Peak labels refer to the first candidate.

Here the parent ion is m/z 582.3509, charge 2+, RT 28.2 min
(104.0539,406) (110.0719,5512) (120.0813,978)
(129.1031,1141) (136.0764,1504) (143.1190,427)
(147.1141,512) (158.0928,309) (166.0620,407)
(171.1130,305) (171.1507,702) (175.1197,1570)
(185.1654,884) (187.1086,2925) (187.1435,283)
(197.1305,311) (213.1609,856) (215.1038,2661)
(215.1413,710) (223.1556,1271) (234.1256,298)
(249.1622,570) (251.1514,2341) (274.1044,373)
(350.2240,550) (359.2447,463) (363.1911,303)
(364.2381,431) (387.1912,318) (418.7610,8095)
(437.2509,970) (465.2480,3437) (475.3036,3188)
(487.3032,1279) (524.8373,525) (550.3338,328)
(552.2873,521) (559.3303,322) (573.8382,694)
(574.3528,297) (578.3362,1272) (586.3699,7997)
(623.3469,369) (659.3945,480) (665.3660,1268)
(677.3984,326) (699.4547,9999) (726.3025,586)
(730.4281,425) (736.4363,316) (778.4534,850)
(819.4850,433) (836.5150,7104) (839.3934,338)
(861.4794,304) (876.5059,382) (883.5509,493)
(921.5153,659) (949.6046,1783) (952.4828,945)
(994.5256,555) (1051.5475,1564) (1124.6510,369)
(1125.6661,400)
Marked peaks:
110.07,immonium H
158.09,y(1)-NH3
175.12,y(1)
185.17,internal VL-CO
187.11,a(2)
213.16,internal VL
215.10,b(2)
223.16,internal LH-CO
251.15,internal LH
359.24,y(3)
364.24,internal LHI
418.76,y(7)++
437.25,a(4)
465.25,b(4)
475.30,y(8)++
487.30,y(4)
524.84,y(9)++
550.33,a(5)
573.84,p-NH3++
578.34,b(5)
586.37,y(5)
659.39,b(6)-H2O
677.40,b(6)
699.45,y(6)
819.49,y(7)-NH3
836.52,y(7)
876.51,b(8)
949.60,y(8)
Likeliest peptide: DVLHIVQAIR
Est. probability: 0.99
Competing matches: n/a
Chemical formula: C52H90N16O14; Calculated mass: 1162.6822 Da; Precursor error: +4.3 ppm; Cleavages seen: 9 of 9; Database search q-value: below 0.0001; Protein's organism: Acididesulfobacillus acetoxydans; Order not shown by the fragments: none
Probable second peptide in the scan: IGSEILEFTR, 2+, precursor 582.82. Ions: b(2) 171.11, b(4) 387.19, y(5) 665.37, y(6) 778.45, y(8) 994.53, y(9) 1051.55

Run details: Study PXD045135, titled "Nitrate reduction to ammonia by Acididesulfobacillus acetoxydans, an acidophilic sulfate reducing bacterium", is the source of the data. The specimen is from Acididesulfobacillus acetoxydans. Sample conditions: strain: DSM 29876; material: cells; medium: anoxic basal medium with glycerol and yeast extract; time: mid-exponential phase; treatment: nitrate as electron acceptor (20 mM nitrate). Peptides were produced with trypsin as the protease. Spectra from Orbitrap Exploris 480, fragmentation method HCD.